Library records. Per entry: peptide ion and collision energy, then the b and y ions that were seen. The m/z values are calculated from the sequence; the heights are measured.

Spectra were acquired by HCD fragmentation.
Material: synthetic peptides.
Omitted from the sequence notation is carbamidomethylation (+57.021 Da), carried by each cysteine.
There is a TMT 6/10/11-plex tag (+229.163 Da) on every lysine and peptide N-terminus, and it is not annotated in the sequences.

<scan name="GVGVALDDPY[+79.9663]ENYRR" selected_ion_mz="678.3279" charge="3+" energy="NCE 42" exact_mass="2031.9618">
<mz_array>166.114 175.119 247.645 287.192 304.667 331.220 369.188 386.260 443.282 490.703 494.283 539.229 542.350 596.743 608.326 613.387 726.471 737.369 824.362 841.498 956.525 1077.451 1307.505</mz_array>
<intensity_array>1.0 50.0 3.0 21.0 14.0 3.0 18.0 21.0 63.0 7.0 4.0 100.0 79.0 4.0 5.0 63.0 7.0 4.0 2.0 16.0 24.0 9.0 1.0</intensity_array>
<ann>"y_2(2+)" "y_1" "y_3(2+)" "b_1" "y_4(2+)" "y_2" "y_5(2+)" "b_2" "b_3" "y_6(2+)" "y_3" "y_7(2+)" "b_4" "y_8(2+)" "y_4" "b_5" "b_6" "y_5" "y_13(2+)" "b_7" "b_8" "y_7" "y_9"</ann>
</scan>

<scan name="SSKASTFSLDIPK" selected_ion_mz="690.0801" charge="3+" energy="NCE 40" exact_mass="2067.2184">
<mz_array>237.168 317.202 376.276 381.250 404.234 416.768 460.284 473.328 510.808 575.339 584.342 586.413 618.855 627.858 684.400 701.440 741.914 761.492 798.456 814.524 832.529 901.556 919.561 1020.609 1048.624 1149.672 1167.677 1236.704 1254.709 1482.820</mz_array>
<intensity_array>5.0 11.0 23.0 4.0 2.0 5.0 11.0 100.0 15.0 2.0 13.0 18.0 6.0 18.0 6.0 7.0 56.0 2.0 2.0 3.0 3.0 4.0 2.0 2.0 1.0 1.0 2.0 1.0 2.0 8.0</intensity_array>
<ann>"y_2(2+)" "b_1" "y_1" "b_3(2+)" "b_2" "b_4(2+)" "b_5(2+)" "y_2" "b_6(2+)" "y_8(2+)" "b_7(2+)" "y_3" "y_9(2+)" "b_8(2+)" "b_9(2+)" "y_4" "b_10(2+)" "b_3" "b_11(2+)" "y_5" "b_4" "y_6" "b_5" "b_6" "y_7" "y_8" "b_7" "y_9" "b_8" "b_10"</ann>
</scan>

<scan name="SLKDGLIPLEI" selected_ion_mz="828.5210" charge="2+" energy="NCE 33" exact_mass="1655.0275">
<mz_array>261.145 317.202 374.229 471.281 480.300 536.842 584.365 593.384 641.910 698.452 762.974 787.544 902.571 959.593 1072.677 1185.761</mz_array>
<intensity_array>4.0 1.0 2.0 33.0 3.0 40.0 4.0 100.0 9.0 19.0 26.0 1.0 5.0 1.0 12.0 25.0</intensity_array>
<ann>"y_2" "b_1" "y_3" "y_4" "b_5(2+)" "b_6(2+)" "y_5" "b_7(2+)" "b_8(2+)" "b_9(2+)" "b_10(2+)" "b_3" "b_4" "b_5" "b_6" "b_7"</ann>
</scan>

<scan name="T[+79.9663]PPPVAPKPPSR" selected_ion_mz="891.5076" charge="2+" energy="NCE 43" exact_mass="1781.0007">
<mz_array>175.119 411.184 456.257 589.366 637.893 910.567 981.604 1080.673 1177.725 1274.778 1371.831</mz_array>
<intensity_array>29.0 47.0 55.0 24.0 44.0 42.0 21.0 15.0 57.0 86.0 100.0</intensity_array>
<ann>"y_1" "b_1" "y_4" "y_9(2+)" "y_10(2+)" "y_6" "y_7" "y_8" "y_9" "y_10" "y_11"</ann>
</scan>

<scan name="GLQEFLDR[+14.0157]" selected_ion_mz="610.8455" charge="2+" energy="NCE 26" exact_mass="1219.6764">
<mz_array>189.135 287.192 304.162 400.276 417.246 528.334 564.314 657.377 693.357 804.445 821.415 917.529 934.499 1032.556</mz_array>
<intensity_array>100.0 4.0 2.0 8.0 2.0 5.0 14.0 21.0 2.0 7.0 3.0 6.0 2.0 39.0</intensity_array>
<ann>"y_1" "b_1" "y_2" "b_2" "y_3" "b_3" "y_4" "b_4" "y_5" "b_5" "y_6" "b_6" "y_7" "b_7"</ann>
</scan>

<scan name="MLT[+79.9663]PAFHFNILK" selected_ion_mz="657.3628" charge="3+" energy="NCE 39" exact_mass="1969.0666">
<mz_array>361.211 376.276 474.295 489.360 500.811 554.267 574.345 602.444 655.309 658.390 716.487 823.399 863.555 970.467 1000.614</mz_array>
<intensity_array>30.0 92.0 19.0 100.0 22.0 11.0 7.0 41.0 9.0 12.0 87.0 18.0 71.0 20.0 8.0</intensity_array>
<ann>"b_1" "y_1" "b_2" "y_2" "y_6(2+)" "b_7(2+)" "y_7(2+)" "y_3" "b_3" "y_9(2+)" "y_4" "b_5" "y_5" "b_6" "y_6"</ann>
</scan>

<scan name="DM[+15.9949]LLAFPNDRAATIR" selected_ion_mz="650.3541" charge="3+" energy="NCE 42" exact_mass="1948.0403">
<mz_array>175.119 288.203 344.217 345.197 389.251 401.730 460.288 492.233 507.278 531.325 580.812 605.317 616.331 672.873 687.426 718.401 729.415 789.438 831.430 936.506 1013.549</mz_array>
<intensity_array>100.0 7.0 47.0 40.0 6.0 4.0 8.0 15.0 13.0 23.0 5.0 17.0 6.0 6.0 5.0 8.0 7.0 7.0 2.0 2.0 2.0</intensity_array>
<ann>"y_1" "y_2" "y_6(2+)" "b_1" "y_3" "y_7(2+)" "y_4" "b_2" "y_9(2+)" "y_5" "y_10(2+)" "b_3" "y_11(2+)" "y_12(2+)" "y_6" "b_4" "y_13(2+)" "b_5" "b_13(2+)" "b_6" "y_9"</ann>
</scan>

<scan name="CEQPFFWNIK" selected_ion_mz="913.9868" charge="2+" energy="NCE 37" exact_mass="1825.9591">
<mz_array>376.276 390.201 489.360 519.243 603.403 647.302 744.355 789.482 891.423 936.550 1038.492 1083.619 1180.672 1224.571 1308.730 1338.614</mz_array>
<intensity_array>91.0 42.0 31.0 69.0 42.0 100.0 13.0 36.0 28.0 20.0 41.0 8.0 43.0 13.0 8.0 25.0</intensity_array>
<ann>"y_1" "b_1" "y_2" "b_2" "y_3" "b_3" "b_4" "y_4" "b_5" "y_5" "b_6" "y_6" "y_7" "b_7" "y_8" "b_8"</ann>
</scan>

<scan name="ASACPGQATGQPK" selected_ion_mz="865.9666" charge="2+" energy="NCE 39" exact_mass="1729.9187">
<mz_array>301.207 376.276 388.239 459.276 473.328 556.817 601.387 619.307 658.409 759.456 773.381 830.493 901.440 958.552 972.477 1015.573 1073.525 1112.626 1130.546 1258.605 1430.726</mz_array>
<intensity_array>14.0 10.0 19.0 25.0 100.0 3.0 4.0 50.0 13.0 15.0 7.0 13.0 16.0 3.0 8.0 6.0 5.0 21.0 5.0 10.0 3.0</intensity_array>
<ann>"b_1" "y_1" "b_2" "b_3" "y_2" "y_9(2+)" "y_3" "b_4" "y_4" "y_5" "b_6" "y_6" "b_7" "y_7" "b_8" "y_8" "b_9" "y_9" "b_10" "b_11" "y_12"</ann>
</scan>

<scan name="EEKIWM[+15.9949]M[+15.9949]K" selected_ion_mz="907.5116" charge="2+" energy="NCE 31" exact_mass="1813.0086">
<mz_array>359.213 376.276 488.255 523.311 663.888 670.347 719.877 728.409 845.513 856.426 958.597 969.510 1144.677 1291.712 1326.768 1455.810</mz_array>
<intensity_array>29.0 58.0 35.0 19.0 28.0 12.0 14.0 76.0 84.0 46.0 100.0 21.0 56.0 28.0 15.0 13.0</intensity_array>
<ann>"b_1" "y_1" "b_2" "y_2" "y_6(2+)" "y_3" "b_7(2+)" "y_7(2+)" "b_3" "y_4" "b_4" "y_5" "b_5" "b_6" "y_6" "y_7"</ann>
</scan>